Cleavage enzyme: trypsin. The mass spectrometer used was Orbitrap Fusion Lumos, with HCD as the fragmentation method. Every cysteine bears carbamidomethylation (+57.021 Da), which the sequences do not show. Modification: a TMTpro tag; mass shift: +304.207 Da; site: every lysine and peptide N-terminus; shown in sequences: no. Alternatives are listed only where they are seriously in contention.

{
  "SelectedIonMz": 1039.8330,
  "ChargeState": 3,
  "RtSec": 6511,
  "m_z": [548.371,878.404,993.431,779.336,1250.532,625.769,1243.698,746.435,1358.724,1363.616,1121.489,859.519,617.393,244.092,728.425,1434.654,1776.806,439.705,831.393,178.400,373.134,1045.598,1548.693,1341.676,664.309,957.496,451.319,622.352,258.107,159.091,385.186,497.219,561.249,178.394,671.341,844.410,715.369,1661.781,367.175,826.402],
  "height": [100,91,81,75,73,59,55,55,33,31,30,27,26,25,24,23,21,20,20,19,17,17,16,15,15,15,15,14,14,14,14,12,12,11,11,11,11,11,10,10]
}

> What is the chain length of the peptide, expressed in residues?
21 residues in total.

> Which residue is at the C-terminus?
It is lysine (K).

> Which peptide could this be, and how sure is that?
DEDDVDQELANIDPTWIES(ph)PK
Reliability: 99%

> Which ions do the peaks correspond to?
159.091 = immonium W; 244.092 = internal DQ; 258.107 = internal QE; 367.175 = internal PTW-H2O; 373.134 = internal DQE; 385.186 = internal PTW; 451.319 = y1; 548.371 = y2; 617.393 = y3-H3PO4; 622.352 = y8-H3PO4 2+; 664.309 = b3; 671.341 = y8 2+; 715.369 = y3; 746.435 = y4-H3PO4; 779.336 = b4; 826.402 = y4-H2O; 844.410 = y4; 859.519 = y5-H3PO4; 878.404 = b5; 957.496 = y5; 993.431 = b6; 1045.598 = y6-H3PO4; 1121.489 = b7; 1243.698 = y8-H3PO4; 1250.532 = b8; 1341.676 = y8; 1358.724 = y9-H3PO4; 1363.616 = b9; 1434.654 = b10; 1548.693 = b11; 1661.781 = b12; 1776.806 = b13

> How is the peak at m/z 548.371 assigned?
You are looking at y2 at m/z 548.371, which corresponds to the last 2 residues (PK), charge 1+.

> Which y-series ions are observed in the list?
y1, y2, y3, y4, y5 and y8.